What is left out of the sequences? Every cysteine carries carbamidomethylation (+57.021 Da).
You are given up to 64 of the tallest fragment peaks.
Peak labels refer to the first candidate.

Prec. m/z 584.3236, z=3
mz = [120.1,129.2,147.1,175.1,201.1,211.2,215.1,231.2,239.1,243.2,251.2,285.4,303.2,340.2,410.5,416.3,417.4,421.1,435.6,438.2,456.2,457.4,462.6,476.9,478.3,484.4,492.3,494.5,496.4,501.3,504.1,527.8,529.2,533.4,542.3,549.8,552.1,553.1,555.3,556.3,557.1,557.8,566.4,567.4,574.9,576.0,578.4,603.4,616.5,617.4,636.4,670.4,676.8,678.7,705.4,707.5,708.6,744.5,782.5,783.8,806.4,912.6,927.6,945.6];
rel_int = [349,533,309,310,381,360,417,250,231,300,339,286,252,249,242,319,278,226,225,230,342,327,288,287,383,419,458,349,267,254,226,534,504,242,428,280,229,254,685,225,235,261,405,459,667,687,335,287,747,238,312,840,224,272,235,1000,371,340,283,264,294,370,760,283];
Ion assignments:
- y1, 175.1
- y2, 303.2
- y3, 416.3
- y4, 529.2
- y5, 616.5
- y6, 744.5
- y9, 945.6
- b5, 494.5
- b7, 636.4
- b8, 707.5
- b9, 806.4
- precursor-H2O+++, 578.4
- y5 isotope, 617.4
- b8 isotope, 708.6
Shortlist: {"GSLVHAAAVGGSQSIIQR": "confident, 99%"}
Elemental formula: C74H127N25O24
Monoisotopic mass: 1749.9486 Da
Precursor error: +0.2 ppm
Share of listed intensity explained: 24%
Cleavages seen: 10 of 17
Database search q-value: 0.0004
Observed mass: 1749.949 Da

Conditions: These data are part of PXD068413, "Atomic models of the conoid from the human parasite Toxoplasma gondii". The sample was sourced from Toxoplasma gondii. The protease used was trypsin. Note that the instrument was Orbitrap Eclipse. Expect fragment mass errors of up to 0.5 m/z.